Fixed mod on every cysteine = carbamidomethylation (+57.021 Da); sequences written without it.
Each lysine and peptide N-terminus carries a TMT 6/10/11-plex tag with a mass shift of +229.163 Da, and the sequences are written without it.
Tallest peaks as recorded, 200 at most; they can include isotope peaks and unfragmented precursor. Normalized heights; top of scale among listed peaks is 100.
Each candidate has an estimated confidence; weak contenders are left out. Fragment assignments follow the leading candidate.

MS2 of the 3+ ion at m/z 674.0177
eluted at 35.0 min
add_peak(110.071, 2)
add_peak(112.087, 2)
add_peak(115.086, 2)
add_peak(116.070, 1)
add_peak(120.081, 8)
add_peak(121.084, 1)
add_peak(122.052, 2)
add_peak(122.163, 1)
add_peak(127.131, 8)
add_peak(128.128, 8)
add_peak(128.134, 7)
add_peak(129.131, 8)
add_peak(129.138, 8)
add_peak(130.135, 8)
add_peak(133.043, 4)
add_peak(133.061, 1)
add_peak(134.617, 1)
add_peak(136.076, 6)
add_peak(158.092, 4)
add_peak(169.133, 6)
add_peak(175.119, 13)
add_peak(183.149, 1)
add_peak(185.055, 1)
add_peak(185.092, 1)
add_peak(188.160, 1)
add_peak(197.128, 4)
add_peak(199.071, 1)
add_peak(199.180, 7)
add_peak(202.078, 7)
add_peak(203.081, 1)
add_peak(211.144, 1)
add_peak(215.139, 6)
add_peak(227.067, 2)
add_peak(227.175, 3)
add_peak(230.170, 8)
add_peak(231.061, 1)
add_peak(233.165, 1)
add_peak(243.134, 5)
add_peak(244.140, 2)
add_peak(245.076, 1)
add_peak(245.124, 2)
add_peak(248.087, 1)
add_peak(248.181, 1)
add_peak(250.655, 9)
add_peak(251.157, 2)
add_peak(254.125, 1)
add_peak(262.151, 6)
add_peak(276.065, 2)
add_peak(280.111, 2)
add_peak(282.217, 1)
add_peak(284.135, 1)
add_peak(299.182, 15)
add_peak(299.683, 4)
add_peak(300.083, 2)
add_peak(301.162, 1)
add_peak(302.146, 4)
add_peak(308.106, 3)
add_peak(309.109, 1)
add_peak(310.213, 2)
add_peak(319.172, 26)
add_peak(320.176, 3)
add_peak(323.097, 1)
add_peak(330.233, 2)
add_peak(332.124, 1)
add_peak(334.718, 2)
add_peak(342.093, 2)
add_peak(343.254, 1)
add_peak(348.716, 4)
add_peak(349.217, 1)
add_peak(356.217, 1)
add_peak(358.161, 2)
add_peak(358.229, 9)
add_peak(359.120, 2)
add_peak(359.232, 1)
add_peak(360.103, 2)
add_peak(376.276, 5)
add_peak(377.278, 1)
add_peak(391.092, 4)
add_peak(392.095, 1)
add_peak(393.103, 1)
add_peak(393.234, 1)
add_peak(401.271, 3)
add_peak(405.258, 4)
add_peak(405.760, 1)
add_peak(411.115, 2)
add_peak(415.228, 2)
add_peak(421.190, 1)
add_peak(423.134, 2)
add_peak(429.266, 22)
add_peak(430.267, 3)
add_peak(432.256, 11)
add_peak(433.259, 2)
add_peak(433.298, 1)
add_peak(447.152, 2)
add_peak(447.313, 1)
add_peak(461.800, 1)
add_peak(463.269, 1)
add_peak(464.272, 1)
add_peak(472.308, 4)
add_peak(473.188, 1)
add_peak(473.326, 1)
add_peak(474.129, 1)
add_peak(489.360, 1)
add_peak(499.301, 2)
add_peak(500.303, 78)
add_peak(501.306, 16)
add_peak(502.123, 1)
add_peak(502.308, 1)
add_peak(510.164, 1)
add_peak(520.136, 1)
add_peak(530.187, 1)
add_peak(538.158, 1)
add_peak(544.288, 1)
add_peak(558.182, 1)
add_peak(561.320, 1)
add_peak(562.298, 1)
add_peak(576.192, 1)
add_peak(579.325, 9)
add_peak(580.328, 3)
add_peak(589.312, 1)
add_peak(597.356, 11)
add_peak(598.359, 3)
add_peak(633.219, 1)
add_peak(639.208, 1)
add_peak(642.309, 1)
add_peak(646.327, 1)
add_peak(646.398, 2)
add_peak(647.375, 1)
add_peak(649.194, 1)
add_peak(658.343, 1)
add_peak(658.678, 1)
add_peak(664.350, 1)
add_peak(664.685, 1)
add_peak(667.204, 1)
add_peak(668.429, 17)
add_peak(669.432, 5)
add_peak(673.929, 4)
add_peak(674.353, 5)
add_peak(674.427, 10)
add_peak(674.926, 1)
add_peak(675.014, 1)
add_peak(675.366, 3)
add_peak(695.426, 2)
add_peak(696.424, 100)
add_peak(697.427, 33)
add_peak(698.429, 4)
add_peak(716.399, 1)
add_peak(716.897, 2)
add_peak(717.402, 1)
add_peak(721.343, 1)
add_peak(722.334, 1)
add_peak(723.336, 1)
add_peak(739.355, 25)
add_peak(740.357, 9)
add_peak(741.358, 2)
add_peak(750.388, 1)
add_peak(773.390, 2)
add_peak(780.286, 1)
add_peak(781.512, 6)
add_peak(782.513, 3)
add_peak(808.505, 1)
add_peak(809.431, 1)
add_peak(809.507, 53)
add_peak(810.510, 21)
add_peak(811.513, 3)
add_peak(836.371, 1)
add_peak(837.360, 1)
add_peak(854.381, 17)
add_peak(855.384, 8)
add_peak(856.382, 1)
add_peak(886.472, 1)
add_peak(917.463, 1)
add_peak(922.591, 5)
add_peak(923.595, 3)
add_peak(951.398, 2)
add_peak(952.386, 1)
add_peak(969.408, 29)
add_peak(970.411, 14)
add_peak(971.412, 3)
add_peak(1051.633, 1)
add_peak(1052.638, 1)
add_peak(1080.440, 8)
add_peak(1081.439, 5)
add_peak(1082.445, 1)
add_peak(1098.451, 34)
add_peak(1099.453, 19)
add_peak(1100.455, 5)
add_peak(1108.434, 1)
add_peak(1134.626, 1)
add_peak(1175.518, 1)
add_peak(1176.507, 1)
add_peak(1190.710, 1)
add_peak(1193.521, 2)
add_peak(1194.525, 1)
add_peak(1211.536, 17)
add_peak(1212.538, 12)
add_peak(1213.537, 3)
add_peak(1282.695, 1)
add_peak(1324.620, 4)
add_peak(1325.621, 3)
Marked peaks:
Imm-R-NH3 112.09
Imm-F 120.08
Imm-F M+1 121.08
reporter ion 127.13
reporter ion 128.13
reporter ion 128.13
reporter ion 129.13
reporter ion 129.14
reporter ion 130.14
Imm-C(cam) 133.04
y1-NH3 158.09
int PV-CO 169.13
y1 175.12
int PV 197.13
int II-CO 199.18
int IE-CO 215.14
int ED-H2O 227.07
int II 227.18
cleaved tag 230.17
int DD 231.06
int IE 243.13
y2-H2O 244.14
int ED 245.08
y2-NH3 245.12
y2 262.15
int DC 276.07
int CF-CO 280.11
y3-H2O 301.16
y3-NH3 302.15
int CF 308.11
int CF M+1 309.11
int PVI 310.21
y3 319.17
y3 M+1 320.18
a1 330.23
int EDD-H2O 342.09
int IIE 356.22
int IED 358.16
b1 358.23
b1 M+1 359.23
int EDD 360.10
int DDC 391.09
int DDC M+1 392.10
a2 401.27
y4-NH3 415.23
int CFI 421.19
int DCF 423.13
b2 429.27
b2 M+1 430.27
y4 432.26
y4 M+1 433.26
a3 472.31
int IEDD 473.19
b3 500.30
b3 M+1 501.31
b3 M+2 502.31
int EDDC 520.14
int DDCF 538.16
y5-NH3 562.30
y5 579.33
y5 M+1 580.33
b4 597.36
b4 M+1 598.36
a5 668.43
a5 M+1 669.43
b5 696.42
b5 M+1 697.43
b5 M+2 698.43
y6-H2O 721.34
y6-NH3 722.33
y6-NH3 M+1 723.34
y6 739.36
y6 M+1 740.36
y6 M+2 741.36
a6 781.51
a6 M+1 782.51
b6 809.51
b6 M+1 810.51
b6 M+2 811.51
y7-H2O 836.37
y7-NH3 837.36
y7 854.38
y7 M+1 855.38
y7 M+2 856.38
b7 922.59
b7 M+1 923.60
y8-H2O 951.40
y8-NH3 952.39
y8 969.41
y8 M+1 970.41
y8 M+2 971.41
b8 1051.63
b8 M+1 1052.64
y9-H2O 1080.44
y9-H2O M+1 1081.44
y9-H2O M+2 1082.45
y9 1098.45
y9 M+1 1099.45
y9 M+2 1100.46
y10-H2O 1193.52
y10-H2O M+1 1194.53
y10 1211.54
y10 M+1 1212.54
y10 M+2 1213.54
y11 1324.62
y11 M+1 1325.62
Top candidate: QAAPVIIEDDCFIGSR 99%
Chemical formula: C85[13C]4H143N22[15N]O28S
Bond coverage: 15 of 15
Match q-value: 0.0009
Measured neutral mass: 2019.031 Da
Cleavage: one end was not made by the enzyme
Residues the ladder does not order: none

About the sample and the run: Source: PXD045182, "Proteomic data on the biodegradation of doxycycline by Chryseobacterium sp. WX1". Sample species: Chryseobacterium sp. P567. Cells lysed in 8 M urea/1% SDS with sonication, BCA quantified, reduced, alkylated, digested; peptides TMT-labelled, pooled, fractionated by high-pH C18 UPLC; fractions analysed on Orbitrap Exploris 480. The sample: strain: WX1; material: cells; time: 24 h; medium: doxycycline degradation medium. The peptides result from digestion with trypsin. Spectra from Orbitrap Exploris 480, fragmentation method HCD.